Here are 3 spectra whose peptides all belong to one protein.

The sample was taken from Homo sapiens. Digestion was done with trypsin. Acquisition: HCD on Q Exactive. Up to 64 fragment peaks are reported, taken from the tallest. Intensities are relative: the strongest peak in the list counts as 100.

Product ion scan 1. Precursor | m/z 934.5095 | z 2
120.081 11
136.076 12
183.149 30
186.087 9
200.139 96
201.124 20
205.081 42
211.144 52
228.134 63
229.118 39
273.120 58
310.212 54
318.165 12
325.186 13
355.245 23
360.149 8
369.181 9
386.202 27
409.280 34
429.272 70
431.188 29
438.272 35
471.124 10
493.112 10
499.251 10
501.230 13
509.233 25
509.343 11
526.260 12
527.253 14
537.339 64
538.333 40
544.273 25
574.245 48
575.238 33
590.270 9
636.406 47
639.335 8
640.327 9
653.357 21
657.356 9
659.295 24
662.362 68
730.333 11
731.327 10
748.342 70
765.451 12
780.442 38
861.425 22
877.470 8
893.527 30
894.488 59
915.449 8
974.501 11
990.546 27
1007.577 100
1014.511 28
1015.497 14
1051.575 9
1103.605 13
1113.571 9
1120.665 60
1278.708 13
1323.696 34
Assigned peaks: 205.081 (y2), 318.165 (y3), 590.270 (y6), 748.342 (y8), 861.425 (y9), 974.501 (y10), 228.134 (b2), 325.186 (b3), 438.272 (b4), 537.339 (b5), 636.406 (b6), 765.451 (b7), 894.488 (b8), 1007.577 (b9), 1120.665 (b10), 1278.708 (b12), 730.333 (y8-H2O), 731.327 (y8-NH3), 877.470 (b8-NH3), 990.546 (b9-NH3), 200.139 (a2), 509.343 (a5), 183.149 (internal LP-CO), 186.087 (internal NA), 201.124 (internal VE-CO), 211.144 (internal LP), 229.118 (internal VE), 273.120 (internal SNA), 310.212 (internal PLV), 360.149 (internal GTSN), 386.202 (internal SNAL), 409.280 (internal PLVV)
Potential peptides:
* NLPLVVEELLGTSNALDA (confident, 99%)

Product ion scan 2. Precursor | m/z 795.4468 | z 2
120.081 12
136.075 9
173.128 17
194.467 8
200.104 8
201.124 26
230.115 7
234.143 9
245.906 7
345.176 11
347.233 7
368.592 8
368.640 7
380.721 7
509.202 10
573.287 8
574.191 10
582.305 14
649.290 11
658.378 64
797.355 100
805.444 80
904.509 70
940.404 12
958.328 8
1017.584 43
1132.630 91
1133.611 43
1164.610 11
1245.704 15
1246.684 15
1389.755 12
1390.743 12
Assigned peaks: 234.143 (y2), 347.233 (y3), 658.378 (y6), 805.444 (y7), 904.509 (y8), 1017.584 (y9), 1132.630 (y10), 1245.704 (y11), 1389.755 (y13), 201.124 (b2), 345.176 (b4), 573.287 (b6), 173.128 (a2), 120.081 (imm(F))
Potential peptides:
* SIGSIDIVFPDVISK (confident, 99%)

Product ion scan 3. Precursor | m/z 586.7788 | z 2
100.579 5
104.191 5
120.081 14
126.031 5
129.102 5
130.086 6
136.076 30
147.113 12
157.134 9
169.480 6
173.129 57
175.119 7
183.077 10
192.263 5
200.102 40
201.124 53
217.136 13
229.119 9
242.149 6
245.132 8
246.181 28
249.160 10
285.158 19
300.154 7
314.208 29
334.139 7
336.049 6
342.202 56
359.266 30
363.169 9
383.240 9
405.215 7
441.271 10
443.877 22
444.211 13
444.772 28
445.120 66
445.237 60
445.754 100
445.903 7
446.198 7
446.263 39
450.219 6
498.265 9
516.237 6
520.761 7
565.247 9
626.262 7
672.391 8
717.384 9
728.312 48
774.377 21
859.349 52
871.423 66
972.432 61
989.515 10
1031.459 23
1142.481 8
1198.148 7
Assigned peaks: 147.113 (y1), 450.219 (y4), 565.247 (y5), 728.312 (y6), 859.349 (y7), 972.432 (y8), 201.124 (b2), 314.208 (b3), 129.102 (y1-H2O), 130.086 (y1-NH3), 173.129 (a2), 136.076 (imm(Y))
Potential peptides:
* SLLMYDDTSK (confident, 99%)

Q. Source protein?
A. FRAS1-related extracellular matrix protein 2 (FREM2, Q5SZK8).